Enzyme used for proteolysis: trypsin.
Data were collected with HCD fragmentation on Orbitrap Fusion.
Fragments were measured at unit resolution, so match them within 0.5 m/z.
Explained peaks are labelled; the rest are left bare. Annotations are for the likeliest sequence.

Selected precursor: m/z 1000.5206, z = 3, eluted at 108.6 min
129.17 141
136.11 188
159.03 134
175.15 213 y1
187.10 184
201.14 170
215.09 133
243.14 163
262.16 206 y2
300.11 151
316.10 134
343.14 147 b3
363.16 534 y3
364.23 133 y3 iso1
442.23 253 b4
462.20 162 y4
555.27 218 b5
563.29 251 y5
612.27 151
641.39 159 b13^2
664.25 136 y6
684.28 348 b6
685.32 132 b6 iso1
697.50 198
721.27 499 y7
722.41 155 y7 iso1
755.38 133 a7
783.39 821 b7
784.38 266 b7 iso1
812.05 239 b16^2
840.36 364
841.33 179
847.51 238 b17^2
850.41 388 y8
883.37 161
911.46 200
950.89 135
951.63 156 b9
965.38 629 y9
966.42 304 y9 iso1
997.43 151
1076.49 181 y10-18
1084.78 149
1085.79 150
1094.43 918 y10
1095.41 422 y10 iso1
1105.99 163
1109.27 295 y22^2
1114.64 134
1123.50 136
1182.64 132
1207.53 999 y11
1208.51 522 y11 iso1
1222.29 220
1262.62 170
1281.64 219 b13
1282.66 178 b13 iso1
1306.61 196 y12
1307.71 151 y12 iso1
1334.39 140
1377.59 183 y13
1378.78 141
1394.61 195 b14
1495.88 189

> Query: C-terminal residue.
Arginine (R)

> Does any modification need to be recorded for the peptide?
Modifications to report: none.

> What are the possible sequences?
* DKVVLEVPASADGILDAVLEDEGTTVTSR | 0.99